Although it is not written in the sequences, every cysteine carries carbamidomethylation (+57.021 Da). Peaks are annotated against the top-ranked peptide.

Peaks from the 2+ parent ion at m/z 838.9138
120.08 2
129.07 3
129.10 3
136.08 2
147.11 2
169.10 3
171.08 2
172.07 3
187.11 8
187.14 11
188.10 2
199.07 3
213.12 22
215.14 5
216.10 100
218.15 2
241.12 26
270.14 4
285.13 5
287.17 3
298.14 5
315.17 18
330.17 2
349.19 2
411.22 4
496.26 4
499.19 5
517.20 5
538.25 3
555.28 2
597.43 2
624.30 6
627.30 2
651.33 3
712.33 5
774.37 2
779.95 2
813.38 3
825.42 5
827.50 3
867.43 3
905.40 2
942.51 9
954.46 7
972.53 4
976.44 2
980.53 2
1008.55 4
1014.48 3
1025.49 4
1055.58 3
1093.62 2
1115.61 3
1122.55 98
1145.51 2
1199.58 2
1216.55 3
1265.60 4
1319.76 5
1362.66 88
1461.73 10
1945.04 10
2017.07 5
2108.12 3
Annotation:
- 147.11: y1
- 218.15: y2
- 349.19: y3
- 496.26: y4
- 712.33: y6
- 825.42: y7
- 954.46: y8
- 1025.49: y9
- 1122.55: y10
- 1265.60: y11
- 1362.66: y12
- 1461.73: y13
- 216.10: b2
- 315.17: b3
- 555.28: b5
- 129.10: y1-H2O
- 624.30: y11-H2O++
- 199.07: b2-NH3
- 298.14: b3-NH3
- 538.25: b5-NH3
- 188.10: a2
- 287.17: a3
- 169.10: int. PA
- 213.12: int. PE(+14.02)-CO
- 241.12: int. PE(+14.02)
- 330.17: int. ELS
- 411.22: int. PAEL
- 627.30: int. PAELSE
- 651.33: int. PE(+14.02)PAEL
- 120.08: immonium F
Match: TNVPE(+14.02)PAELSEFMAK
How sure: 90%
Next best: none in contention
PTMs: methylation on E5 | Elemental formula: C74H117N17O25S | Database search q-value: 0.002 | Order not fixed by the main ion series: T1-N2, S10-E11

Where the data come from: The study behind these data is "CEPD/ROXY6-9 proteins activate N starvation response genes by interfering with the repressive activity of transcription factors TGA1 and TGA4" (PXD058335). Organism of origin: Arabidopsis thaliana. Recorded for this sample: strain: Col-0; material: root; treatment: biotin 150 µM, 1 h; extract: streptavidin pull-down of biotinylated proteins. Proteins were digested with trypsin. Spectra were acquired on Q Exactive HF. Peaks come from MaxQuant's processed lists, in which most multiply charged fragments are given as 1+.